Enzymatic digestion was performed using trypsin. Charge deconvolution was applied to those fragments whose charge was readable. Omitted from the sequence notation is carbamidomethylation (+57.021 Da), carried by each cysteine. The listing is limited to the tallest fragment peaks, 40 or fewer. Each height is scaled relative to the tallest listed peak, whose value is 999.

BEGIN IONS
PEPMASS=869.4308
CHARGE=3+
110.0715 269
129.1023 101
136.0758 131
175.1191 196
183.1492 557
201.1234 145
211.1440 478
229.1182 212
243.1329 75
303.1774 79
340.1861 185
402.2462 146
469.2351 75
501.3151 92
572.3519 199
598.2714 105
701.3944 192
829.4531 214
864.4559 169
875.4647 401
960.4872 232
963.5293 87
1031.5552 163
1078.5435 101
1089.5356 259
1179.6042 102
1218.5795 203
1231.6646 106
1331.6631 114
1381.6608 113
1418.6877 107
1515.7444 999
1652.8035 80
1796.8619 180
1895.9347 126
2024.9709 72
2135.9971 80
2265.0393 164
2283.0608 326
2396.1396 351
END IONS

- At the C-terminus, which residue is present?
  That is arginine (R).

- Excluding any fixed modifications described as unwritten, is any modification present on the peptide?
  Negative.

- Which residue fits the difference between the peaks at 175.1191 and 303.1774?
  Between the peaks lies a gap of 128.0583, matching glutamine (Q), for which the residue mass is 128.0586.

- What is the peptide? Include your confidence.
  LPLEEEVGSHPSLEEMQEAVVQR
Confidence: firm, 99%

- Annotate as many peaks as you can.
  175.1191 -> y1, 303.1774 -> y2, 402.2462 -> y3, 501.3151 -> y4, 572.3519 -> y5, 701.3944 -> y6, 829.4531 -> y7, 960.4872 -> y8, 1089.5356 -> y9, 1218.5795 -> y10, 1331.6631 -> y11, 1418.6877 -> y12, 1515.7444 -> y13, 1652.8035 -> y14, 1796.8619 -> y16, 1895.9347 -> y17, 2024.9709 -> y18, 2283.0608 -> y20, 2396.1396 -> y21, 211.1440 -> b2, 2135.9971 -> y19-H2O, 2265.0393 -> y20-H2O, 183.1492 -> a2, 201.1234 -> int(SL), 229.1182 -> int(EV), 243.1329 -> int(LE), 340.1861 -> int(PLE), 598.2714 -> int(PLEEE), 110.0715 -> immonium H

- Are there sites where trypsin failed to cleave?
  No missed sites.